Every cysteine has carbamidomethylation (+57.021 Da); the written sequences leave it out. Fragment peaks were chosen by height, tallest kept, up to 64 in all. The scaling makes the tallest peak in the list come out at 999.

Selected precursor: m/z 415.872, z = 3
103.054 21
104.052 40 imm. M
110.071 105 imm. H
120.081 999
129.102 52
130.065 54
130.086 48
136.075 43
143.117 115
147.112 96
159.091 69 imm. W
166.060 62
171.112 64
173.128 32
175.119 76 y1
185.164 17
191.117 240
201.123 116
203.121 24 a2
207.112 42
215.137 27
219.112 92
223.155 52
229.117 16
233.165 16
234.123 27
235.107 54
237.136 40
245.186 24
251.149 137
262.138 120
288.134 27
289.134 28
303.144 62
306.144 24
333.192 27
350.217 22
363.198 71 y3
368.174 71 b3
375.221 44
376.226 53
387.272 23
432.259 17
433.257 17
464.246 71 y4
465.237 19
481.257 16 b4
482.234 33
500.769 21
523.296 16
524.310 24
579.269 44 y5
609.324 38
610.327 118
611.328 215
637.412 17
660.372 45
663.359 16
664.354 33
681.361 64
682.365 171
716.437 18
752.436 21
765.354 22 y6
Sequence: MVHIWDTTSR
Match confidence: 0.90
Mods: none; Matched intensity: 14%; Measured neutral mass: 1244.594 Da

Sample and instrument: Origin (species): Arabidopsis thaliana. Sample details: material: anthers; time: flower stage 12-15; genotype: QQS overexpression (35S:QQS-Flag); extract: anti-FLAG immunoprecipitation. The peptides come from proteins digested with trypsin. Measured on LTQ (HCD).